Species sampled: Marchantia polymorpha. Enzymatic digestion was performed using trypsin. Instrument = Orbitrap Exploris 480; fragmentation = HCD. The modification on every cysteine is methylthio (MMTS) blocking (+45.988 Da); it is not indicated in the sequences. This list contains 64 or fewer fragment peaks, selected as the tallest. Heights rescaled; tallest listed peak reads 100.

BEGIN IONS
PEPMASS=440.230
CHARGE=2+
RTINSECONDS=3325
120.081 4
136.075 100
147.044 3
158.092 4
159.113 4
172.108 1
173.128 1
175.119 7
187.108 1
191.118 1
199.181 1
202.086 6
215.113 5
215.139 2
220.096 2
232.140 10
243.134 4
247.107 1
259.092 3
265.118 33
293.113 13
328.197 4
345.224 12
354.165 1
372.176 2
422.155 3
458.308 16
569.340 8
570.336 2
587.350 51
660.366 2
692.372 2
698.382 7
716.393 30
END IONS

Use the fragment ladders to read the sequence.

With m/z 440.230 and charge 2+, the precursor has a neutral mass of 878.445 Da.

y ions: C-terminus first, starting mass water plus a proton (19.018):
y1 175.119: +156.101 = R
y2 232.140: +57.021 = G
y3 345.224: +113.084 = L/I
y4 458.308: +113.084 = L/I
y5 587.350: +129.042 = E
y6 716.393: +129.043 = E
Spacing between the final y ion and MH+: 163.06 = Y

b ladder (N-terminus first), start = proton (1.007):
b2 293.113: +292.106 = tentatively E + Y, order unknown
b3 422.155: +129.042 = E

The peptide in the match is YEELLGR, at 878.450 Da by calculation. The steps do not tell L from I, so the letters chosen there are not shown by the ladders.

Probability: 99%
Assigned peaks: immonium Y (136.075), y1-NH3 (158.092), y1 (175.119), y2-NH3 (215.113), EL-CO internal (215.139), y2 (232.140), EL internal (243.134), EE internal (259.092), a2 (265.118), b2 (293.113), y3-NH3 (328.197), y3 (345.224), EEL-H2O internal (354.165), EEL internal (372.176), b3 (422.155), y4 (458.308), y5-H2O (569.340), y5 (587.350), y6-H2O (698.382), y6 (716.393)